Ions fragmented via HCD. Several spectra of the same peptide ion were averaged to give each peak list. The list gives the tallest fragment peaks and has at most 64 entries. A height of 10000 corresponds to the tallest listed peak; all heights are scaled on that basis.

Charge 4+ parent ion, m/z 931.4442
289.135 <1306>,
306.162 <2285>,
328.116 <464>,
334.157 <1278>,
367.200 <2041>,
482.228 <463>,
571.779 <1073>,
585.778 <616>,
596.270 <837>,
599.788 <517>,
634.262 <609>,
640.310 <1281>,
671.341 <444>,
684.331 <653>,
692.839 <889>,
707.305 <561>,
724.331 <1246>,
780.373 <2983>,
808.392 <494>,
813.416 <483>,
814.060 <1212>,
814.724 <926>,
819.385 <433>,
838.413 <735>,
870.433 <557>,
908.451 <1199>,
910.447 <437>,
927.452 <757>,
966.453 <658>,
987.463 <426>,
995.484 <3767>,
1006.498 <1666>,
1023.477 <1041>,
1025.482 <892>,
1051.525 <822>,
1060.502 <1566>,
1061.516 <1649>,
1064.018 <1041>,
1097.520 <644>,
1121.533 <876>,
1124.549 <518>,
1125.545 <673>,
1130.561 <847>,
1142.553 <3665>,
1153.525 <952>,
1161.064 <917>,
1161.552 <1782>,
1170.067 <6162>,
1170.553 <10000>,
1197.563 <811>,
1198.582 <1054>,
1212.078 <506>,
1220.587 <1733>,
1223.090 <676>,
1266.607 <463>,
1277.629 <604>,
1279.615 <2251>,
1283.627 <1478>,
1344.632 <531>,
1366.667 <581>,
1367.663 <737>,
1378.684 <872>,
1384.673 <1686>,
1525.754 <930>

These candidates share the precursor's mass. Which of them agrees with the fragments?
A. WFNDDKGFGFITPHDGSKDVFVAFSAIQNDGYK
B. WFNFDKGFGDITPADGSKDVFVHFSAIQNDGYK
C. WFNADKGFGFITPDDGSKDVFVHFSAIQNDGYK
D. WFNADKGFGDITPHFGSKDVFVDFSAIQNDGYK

It is C, WFNADKGFGFITPDDGSKDVFVHFSAIQNDGYK. Matched b and y ions stand at 13 for A, 20 for B, 32 for C and 14 for D.

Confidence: confident
Annotation: y(3) at 367.20, y(4) at 482.23, y(5) at 596.27, y(6) at 724.33, y(8) at 908.45, y(9) at 995.48, y(10) at 1142.55, y(10) 2+ at 571.78, y(11) at 1279.62, y(11) 2+ at 640.31, y(12) at 1378.68, y(13) at 1525.75, y(15) 2+ at 870.43, y(18) 2+ at 1006.50, y(18) 3+ at 671.34, y(19) 2+ at 1064.02, y(20) 2+ at 1121.53, y(21) 2+ at 1170.07, y(21) 3+ at 780.37, y(22) 2+ at 1220.59, y(22) 3+ at 814.06, y(31) 3+ at 1130.56, b(2) at 334.16, b(5) at 634.26, b(7) at 819.39, b(8) at 966.45, b(9) at 1023.48, b(10) at 1170.55, b(10) 2+ at 585.78, b(11) at 1283.63, b(12) at 1384.67, b(12) 2+ at 692.84, y(6)-NH3 at 707.31, y(10)-H2O at 1124.55, y(21)-H2O 2+ at 1161.06, y(21)-NH3 2+ at 1161.55, y(22)-NH3 2+ at 1212.08, b(10)-NH3 at 1153.53, b(11)-NH3 at 1266.61, b(12)-H2O at 1366.67, b(12)-NH3 at 1367.66, b(12)-NH3 2+ at 684.33, a(2) at 306.16, int PDD at 328.12, y(10)-H2O isotope at 1125.55